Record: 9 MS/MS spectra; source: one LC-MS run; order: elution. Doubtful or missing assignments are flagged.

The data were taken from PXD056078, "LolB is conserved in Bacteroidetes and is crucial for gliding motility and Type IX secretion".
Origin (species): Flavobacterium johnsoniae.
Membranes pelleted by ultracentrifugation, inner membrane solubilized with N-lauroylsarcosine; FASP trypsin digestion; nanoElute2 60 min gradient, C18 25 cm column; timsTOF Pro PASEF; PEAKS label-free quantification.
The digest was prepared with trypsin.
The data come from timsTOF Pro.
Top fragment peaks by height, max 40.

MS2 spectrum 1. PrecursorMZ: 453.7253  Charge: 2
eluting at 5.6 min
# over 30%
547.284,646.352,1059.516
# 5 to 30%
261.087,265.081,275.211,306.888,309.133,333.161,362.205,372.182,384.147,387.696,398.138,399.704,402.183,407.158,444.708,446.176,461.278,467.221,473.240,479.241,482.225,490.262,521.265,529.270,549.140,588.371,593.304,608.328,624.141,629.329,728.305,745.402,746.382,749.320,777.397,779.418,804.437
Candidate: EMVGQSQK 90%
Chemical formula: C36H63N11O14S; Matched intensity: 50%; Bonds covered: 5 of 7
Assigned peaks:
362.205  y3
490.262  y4
547.284  y5
646.352  y6
777.397  y7
261.087  b2
473.240  y4-NH3
529.270  y5-H2O
629.329  y6-NH3

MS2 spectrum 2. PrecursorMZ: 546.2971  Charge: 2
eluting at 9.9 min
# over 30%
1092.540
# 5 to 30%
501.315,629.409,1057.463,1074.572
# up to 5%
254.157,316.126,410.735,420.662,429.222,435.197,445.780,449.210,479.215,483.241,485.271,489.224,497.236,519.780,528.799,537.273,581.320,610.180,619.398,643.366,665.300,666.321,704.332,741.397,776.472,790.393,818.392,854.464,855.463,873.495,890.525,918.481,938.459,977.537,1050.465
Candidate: unassigned

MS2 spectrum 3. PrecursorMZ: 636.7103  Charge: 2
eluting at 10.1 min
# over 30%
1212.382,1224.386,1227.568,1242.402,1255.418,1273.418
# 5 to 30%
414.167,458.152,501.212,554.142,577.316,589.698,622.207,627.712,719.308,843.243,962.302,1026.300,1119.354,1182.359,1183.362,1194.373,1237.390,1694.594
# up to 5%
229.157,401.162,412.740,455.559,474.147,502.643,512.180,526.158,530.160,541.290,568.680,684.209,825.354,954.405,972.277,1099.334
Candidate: no peptide assigned

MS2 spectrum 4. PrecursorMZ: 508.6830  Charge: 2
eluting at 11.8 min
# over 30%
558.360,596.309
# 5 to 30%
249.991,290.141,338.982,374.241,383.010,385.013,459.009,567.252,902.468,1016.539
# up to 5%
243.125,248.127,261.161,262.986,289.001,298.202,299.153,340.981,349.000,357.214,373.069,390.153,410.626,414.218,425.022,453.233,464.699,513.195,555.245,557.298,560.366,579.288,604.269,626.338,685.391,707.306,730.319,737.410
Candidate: unknown

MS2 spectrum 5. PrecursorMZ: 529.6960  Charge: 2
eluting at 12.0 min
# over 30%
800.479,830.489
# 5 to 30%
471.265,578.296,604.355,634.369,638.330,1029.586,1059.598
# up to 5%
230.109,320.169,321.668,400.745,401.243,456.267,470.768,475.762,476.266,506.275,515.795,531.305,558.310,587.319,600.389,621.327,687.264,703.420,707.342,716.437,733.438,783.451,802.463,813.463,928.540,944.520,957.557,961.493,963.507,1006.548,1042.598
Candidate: no confident match

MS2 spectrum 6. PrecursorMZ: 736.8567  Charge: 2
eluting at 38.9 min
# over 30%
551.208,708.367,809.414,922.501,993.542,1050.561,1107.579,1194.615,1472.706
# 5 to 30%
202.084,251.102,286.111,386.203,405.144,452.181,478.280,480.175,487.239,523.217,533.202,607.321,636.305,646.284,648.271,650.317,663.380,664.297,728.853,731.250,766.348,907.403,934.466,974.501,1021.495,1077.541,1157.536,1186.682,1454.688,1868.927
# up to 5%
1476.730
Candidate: not identified

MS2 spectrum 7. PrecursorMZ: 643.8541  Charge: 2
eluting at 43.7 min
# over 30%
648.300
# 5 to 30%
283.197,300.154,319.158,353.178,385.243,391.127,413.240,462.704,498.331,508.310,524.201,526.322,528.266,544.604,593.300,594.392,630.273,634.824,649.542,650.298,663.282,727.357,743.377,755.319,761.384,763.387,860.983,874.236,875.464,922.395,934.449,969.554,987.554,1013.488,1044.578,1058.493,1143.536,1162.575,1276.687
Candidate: unidentified

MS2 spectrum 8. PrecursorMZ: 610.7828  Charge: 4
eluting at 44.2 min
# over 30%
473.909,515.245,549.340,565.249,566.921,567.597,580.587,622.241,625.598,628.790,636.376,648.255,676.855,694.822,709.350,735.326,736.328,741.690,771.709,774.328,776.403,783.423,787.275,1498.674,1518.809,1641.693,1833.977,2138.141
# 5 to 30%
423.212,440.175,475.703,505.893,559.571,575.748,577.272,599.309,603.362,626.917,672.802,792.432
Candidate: none found

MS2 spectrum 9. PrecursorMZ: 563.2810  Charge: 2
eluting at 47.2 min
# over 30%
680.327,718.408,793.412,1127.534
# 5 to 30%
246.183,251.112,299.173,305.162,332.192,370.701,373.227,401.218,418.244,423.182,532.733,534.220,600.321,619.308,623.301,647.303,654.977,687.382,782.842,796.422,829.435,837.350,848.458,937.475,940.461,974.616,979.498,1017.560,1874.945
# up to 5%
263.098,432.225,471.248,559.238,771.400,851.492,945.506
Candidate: FMEPVDLFK 60%
Assigned peaks:
718.408  y6
829.435  y7-H2O